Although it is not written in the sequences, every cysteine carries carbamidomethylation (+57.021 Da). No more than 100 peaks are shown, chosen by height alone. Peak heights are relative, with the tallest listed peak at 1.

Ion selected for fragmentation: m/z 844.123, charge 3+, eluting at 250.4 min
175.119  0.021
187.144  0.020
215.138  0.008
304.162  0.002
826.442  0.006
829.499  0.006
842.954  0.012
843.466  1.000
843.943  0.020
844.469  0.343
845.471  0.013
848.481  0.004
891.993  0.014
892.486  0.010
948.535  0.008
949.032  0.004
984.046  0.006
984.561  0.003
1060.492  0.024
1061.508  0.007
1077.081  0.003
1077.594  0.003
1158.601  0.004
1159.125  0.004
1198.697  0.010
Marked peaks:
175.12: y1
829.50: y8
1198.70: y12
848.48: y18 2+
891.99: y19 2+
948.54: y20 2+
984.05: y21 2+
1077.08: y23 2+
1158.60: y24 2+
215.14: b2
187.14: a2
949.03: y20 2+ isotope
Top candidate: TLYDAALSGGAQALGQAIGELAVGKR
Chance of being right: 0.90
PTMs: none | Formula: C110H184N32O36 | Monoisotopic mass: 2529.3551 Da | Matched intensity: 7% | Backbone bonds with an ion: 9 of 25 | Precursor neutral mass: 2529.347 Da | Order not shown by the fragments: T1-L2, D4-A5, G9-L14, G15-I18, G19-K25

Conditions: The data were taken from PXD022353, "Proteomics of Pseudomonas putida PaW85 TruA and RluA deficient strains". Derived from Pseudomonas putida KT2440. Experimental condition: strain: PaW85 (KT2440 isogenic); material: whole cells; genotype: truA deletion; medium: M9 glucose + casamino acids; time: mid-log phase. Protein cleavage by trypsin. Tandem mass spectra were obtained on LTQ Orbitrap XL.